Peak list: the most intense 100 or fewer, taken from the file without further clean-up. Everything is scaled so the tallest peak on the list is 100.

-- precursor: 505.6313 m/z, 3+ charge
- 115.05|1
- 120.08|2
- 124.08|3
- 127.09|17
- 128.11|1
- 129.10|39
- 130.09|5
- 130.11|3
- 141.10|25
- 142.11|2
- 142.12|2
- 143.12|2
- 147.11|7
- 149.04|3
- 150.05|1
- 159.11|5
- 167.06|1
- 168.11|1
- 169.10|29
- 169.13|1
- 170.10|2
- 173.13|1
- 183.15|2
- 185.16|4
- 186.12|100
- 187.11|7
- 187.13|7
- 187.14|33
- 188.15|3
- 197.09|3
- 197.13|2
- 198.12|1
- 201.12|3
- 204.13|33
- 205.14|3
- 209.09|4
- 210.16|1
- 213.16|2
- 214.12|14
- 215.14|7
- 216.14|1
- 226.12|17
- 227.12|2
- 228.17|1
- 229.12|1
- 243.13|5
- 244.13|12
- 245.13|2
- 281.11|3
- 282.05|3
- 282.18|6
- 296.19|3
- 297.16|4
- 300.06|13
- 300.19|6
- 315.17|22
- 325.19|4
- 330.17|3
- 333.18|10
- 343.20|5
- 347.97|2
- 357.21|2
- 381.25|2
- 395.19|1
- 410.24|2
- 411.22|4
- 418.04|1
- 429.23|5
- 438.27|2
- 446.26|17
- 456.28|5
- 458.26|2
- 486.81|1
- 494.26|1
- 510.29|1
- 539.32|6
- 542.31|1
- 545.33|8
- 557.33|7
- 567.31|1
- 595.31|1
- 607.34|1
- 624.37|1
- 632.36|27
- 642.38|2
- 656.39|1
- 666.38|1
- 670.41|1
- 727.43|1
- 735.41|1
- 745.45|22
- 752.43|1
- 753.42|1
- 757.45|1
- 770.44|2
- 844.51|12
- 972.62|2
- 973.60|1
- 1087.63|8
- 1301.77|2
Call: NVTIDKVISVLEGK
ID confidence: 0.99
Modifications: none | Formula: C67H119N17O22 | Theoretical neutral mass: 1513.8716 Da | Backbone bonds with an ion: 12 of 13 | Species: Priestia megaterium | Precursor neutral mass: 1513.872 Da | Order not shown by the fragments: N1-V2
Annotation:
- 129.10: y1-H2O+
- 130.09: y1-NH3+
- 130.11: y1-H2O+ iso1
- 147.11: y1+
- 173.13: int VT-CO
- 185.16: int VI-CO
- 186.12: a2+
- 187.11: y2-NH3+
- 187.13: a2+ iso1
- 187.14: int TI-CO
- 188.15: int TI-CO iso1
- 197.09: b2-NH3+
- 197.13: int TI-H2O
- 201.12: int VT
- 204.13: y2+
- 205.14: y2+ iso1
- 213.16: int VI
- 214.12: b2+
- 215.14: int TI
- 216.14: int TI iso1
- 228.17: int KV
- 229.12: int ID
- 243.13: int LE
- 244.13: int DK
- 245.13: int DK iso1
- 282.18: int VIS-H2O
- 297.16: b3-H2O+
- 300.19: int VIS
- 315.17: b3+
- 330.17: int TID
- 333.18: y3+
- 343.20: int DKV
- 357.21: int IDK
- 410.24: b4-H2O+
- 411.22: b4-NH3+
- 429.23: y4-NH3+
- 446.26: y4+
- 456.28: int IDKV
- 458.26: int TIDK
- 486.81: y9++
- 545.33: y5+
- 632.36: y6+
- 642.38: y12-H2O++
- 727.43: y7-H2O+
- 745.45: y7+
- 752.43: b7-H2O+
- 770.44: b7+
- 844.51: y8+
- 972.62: y9+
- 1087.63: y10+
- 1301.77: y12+

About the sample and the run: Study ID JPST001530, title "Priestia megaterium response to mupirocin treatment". Sample organism: Priestia megaterium NBRC 15308 = ATCC 14581. Conditions of this sample: strain: NBRC 15308 (ATCC 14581). Digestion protease: trypsin. Instrument used: Q Exactive.